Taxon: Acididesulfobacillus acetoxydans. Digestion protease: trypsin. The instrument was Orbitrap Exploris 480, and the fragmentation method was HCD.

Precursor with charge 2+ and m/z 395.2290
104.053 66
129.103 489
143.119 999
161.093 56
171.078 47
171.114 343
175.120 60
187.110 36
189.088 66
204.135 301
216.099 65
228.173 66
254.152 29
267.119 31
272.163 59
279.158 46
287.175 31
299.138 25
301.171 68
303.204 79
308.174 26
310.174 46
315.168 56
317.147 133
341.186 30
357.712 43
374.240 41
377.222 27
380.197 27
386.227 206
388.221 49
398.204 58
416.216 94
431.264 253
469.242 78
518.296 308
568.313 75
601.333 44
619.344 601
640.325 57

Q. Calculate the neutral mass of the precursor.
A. The neutral mass is 788.443 Da, from (m/z − 1.00728) × 2.

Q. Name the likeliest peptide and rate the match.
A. GLTSGAVKG (0.99)

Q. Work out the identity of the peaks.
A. 143.119 -> a2, 161.093 -> int. TS-CO, 171.078 -> int. TS-H2O, 171.114 -> b2, 187.110 -> y2-NH3, 189.088 -> int. TS, 204.135 -> y2, 216.099 -> int. SGA, 228.173 -> int. VK, 254.152 -> b3-H2O, 272.163 -> b3, 301.171 -> y7-H2O^2, 303.204 -> y3, 310.174 -> y7^2, 315.168 -> int. SGAV, 317.147 -> int. TSGA, 341.186 -> b4-H2O, 357.712 -> b8^2, 374.240 -> y4, 386.227 -> parent-H2O^2, 388.221 -> a5, 398.204 -> b5-H2O, 416.216 -> b5, 431.264 -> y5, 469.242 -> b6-H2O, 518.296 -> y6, 568.313 -> b7-H2O, 601.333 -> y7-H2O, 619.344 -> y7

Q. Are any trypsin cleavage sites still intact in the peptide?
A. Missed cleavage count: 1; located after K8.

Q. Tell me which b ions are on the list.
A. b2, b3, b5 and b8.

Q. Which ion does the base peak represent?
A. m/z 143.119 corresponds to a2, i.e. the first 2 residues (GL), charge 1+, minus CO.